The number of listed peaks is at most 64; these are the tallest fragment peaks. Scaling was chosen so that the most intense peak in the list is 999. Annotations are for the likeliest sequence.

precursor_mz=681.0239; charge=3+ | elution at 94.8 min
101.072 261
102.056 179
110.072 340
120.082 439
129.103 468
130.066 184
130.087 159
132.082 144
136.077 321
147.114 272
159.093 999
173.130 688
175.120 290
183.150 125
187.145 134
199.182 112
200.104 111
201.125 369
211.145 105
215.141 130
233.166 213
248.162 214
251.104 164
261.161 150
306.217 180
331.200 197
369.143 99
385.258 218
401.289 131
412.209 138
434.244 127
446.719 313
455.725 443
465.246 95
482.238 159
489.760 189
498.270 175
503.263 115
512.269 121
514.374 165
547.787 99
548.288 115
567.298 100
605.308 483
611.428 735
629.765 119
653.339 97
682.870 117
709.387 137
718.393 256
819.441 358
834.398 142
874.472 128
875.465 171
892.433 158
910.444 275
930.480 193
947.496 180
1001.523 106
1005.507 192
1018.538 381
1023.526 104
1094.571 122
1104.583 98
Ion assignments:
y1: 147.114
y2: 248.162
y3: 434.244
y4: 548.288
y5: 605.308
y6: 718.393
y7: 819.441
y8: 947.496
y9: 1018.538
b4: 482.238
b8++: 412.209
b9: 910.444
b9++: 455.725
b10: 1023.526
b10++: 512.269
b11: 1094.571
b11++: 547.787
y1-H2O: 129.103
y1-NH3: 130.087
y8-NH3: 930.480
y8-H2O++: 465.246
b9-H2O: 892.433
b9-H2O++: 446.719
b10-H2O++: 503.263
b13-H2O++: 653.339
int SI-CO: 173.130
int TI-CO: 187.145
int AQ: 200.104
int SI: 201.125
int TI: 215.141
immonium Q: 101.072
immonium E: 102.056
immonium H: 110.072
immonium W: 159.093
First choice: KESHGLGNSIAQTIGNWTK
Match probability: 99%
Modified residues: none; Molecular formula: C88H141N27O29; Error: +5.4 ppm; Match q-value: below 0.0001; From protein: Protein FMP52, mitochondrial (FMP52, Q5AP65); Taxon: Candida albicans; Observed mass: 2040.050 Da; Order taken from the database: K1-H4, G5-N8

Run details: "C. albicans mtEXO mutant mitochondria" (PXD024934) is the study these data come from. The biological material was derived from Candida albicans. Sample details: material: isolated mitochondria; extract: FASP trypsin digest. The protease used was trypsin. Peptides were fragmented with HCD and the spectra were recorded on LTQ Orbitrap Elite.